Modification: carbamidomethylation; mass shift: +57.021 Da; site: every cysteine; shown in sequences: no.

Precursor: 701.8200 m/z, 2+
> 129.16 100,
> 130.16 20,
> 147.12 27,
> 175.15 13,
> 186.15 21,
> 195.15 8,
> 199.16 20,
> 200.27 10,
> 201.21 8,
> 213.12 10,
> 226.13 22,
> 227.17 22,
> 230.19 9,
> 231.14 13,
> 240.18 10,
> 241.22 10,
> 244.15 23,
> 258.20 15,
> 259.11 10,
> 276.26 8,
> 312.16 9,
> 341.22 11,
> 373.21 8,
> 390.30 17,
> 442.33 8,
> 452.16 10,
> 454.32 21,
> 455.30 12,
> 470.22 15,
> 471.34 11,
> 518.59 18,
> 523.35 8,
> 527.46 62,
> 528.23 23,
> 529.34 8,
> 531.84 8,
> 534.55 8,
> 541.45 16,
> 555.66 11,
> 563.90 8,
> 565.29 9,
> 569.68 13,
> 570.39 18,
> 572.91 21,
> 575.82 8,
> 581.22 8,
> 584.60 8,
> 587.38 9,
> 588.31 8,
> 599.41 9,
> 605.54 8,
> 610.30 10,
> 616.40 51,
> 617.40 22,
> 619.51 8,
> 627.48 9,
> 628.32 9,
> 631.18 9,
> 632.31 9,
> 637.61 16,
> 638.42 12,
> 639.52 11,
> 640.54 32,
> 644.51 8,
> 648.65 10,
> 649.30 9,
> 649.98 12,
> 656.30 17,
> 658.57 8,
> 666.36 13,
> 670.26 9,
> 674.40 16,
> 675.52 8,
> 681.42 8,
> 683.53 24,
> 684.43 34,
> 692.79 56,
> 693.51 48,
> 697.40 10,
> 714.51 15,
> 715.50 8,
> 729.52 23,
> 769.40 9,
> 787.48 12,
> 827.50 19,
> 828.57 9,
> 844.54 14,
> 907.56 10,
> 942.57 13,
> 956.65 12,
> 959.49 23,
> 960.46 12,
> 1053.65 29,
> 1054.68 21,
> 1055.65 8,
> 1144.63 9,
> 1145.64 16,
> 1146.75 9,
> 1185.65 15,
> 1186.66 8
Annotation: 147.12 (y1) | 276.26 (y2) | 390.30 (y3) | 616.40 (y5) | 729.52 (y6) | 844.54 (y7) | 959.49 (y8) | 1144.63 (y10) | 637.61 (y11^2) | 674.40 (b6) | 787.48 (b7) | 129.16 (y1-H2O) | 258.20 (y2-H2O) | 373.21 (y3-NH3) | 563.90 (y10-H2O^2) | 656.30 (b6-H2O) | 769.40 (b7-H2O) | 231.14 (a2) | 692.79 (parent-H2O^2) | 617.40 (y5 M+1) | 675.52 (b6 M+1) | 960.46 (y8 M+1)
ID: EEGKDDLPENEK (99%)
Modified residues: none
Elemental formula: C57H91N15O26
Calculated monoisotopic mass: 1401.6260 Da
Precursor error: -0.4 ppm
Explained intensity: 31%
Cleavages seen: 9 of 11
Neutral mass: 1401.625 Da
Order taken from the database: G3-K4, P8-E9

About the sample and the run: The origin of the sample is Exaiptasia diaphana. Host fraction separated from symbionts by centrifugation, freeze-dried; proteins from metabolite-extraction pellet by filter-aided prep (SDC, reduction, alkylation, trypsin), C18 desalting; nanoLC C18 gradient, Orbitrap Fusion Lumos DDA top-20 HCD, ion-trap MS2. Sample conditions: material: host tissue fraction (symbionts removed). The proteins were cleaved with trypsin. Peptides were fragmented with HCD and the spectra were recorded on Orbitrap Fusion Lumos. Fragment tolerance: 0.5 m/z.